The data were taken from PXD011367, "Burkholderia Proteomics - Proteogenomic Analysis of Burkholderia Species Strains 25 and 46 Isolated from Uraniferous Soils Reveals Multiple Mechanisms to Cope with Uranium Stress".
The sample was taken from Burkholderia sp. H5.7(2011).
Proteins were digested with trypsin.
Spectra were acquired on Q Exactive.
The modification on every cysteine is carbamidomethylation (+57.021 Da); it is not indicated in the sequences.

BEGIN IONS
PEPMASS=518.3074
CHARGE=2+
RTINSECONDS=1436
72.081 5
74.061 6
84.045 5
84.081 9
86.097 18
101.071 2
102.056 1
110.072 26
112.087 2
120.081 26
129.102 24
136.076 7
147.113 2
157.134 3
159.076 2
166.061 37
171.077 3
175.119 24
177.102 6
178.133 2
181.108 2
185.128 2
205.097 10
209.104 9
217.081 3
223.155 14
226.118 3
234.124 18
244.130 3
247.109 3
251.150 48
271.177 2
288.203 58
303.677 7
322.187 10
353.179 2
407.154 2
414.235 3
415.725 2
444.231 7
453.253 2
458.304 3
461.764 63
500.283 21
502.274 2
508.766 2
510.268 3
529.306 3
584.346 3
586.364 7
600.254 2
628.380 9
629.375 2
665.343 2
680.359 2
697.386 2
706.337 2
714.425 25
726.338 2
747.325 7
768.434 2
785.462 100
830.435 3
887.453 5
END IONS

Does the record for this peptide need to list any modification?
No, there is none to report.

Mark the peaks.
y1 +R: 175.119
y2 +L: 288.203
y4 +VA: 458.304
y5 +Q: 586.364
y6 +Q: 714.425
y7 +A: 785.462
y8²⁺ +H: 461.764
b2 +IH: 251.150
b3 +A: 322.187
y2-NH3: 271.177
y7-NH3: 768.434
y8-NH3²⁺: 453.253
a2: 223.155
internal AL-CO: 157.134
internal HA-CO: 181.108
internal AL: 185.128
internal HA: 209.104
immonium V: 72.081
immonium Q-NH3: 84.045
immonium L/I: 86.097
immonium Q: 101.071
immonium H: 110.072
immonium R-NH3: 112.087

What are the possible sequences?
IHAQQVALR, probability 0.99